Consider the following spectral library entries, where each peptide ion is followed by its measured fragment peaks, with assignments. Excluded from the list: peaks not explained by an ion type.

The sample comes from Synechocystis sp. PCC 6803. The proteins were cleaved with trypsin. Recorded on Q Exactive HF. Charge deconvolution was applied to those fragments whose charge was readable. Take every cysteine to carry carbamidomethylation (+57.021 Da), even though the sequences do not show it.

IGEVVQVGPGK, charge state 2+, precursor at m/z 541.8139
102.055|153 imm(E); 129.102|206 y1-H2O; 130.086|50 y1-NH3; 143.118|162 a2; 147.113|78 y1; 171.113|676 b2; 187.071|59 internal GE; 201.123|61 internal EV-CO; 228.134|45 internal VQ; 229.118|45 internal EV
286.140|210 internal GEV; 300.155|529 b3; 301.186|328 y3; 358.208|737 y4; 371.228|109 a4; 385.208|94 internal GEVV; 399.224|80 b4; 457.276|258 y5; 568.308|153 y6-NH3; 585.335|121 y6
684.403|720 y7; 783.472|444 y8; 912.514|159 y9; 951.524|50 y10-H2O; 969.535|999 y10
Conf.: firm, 99%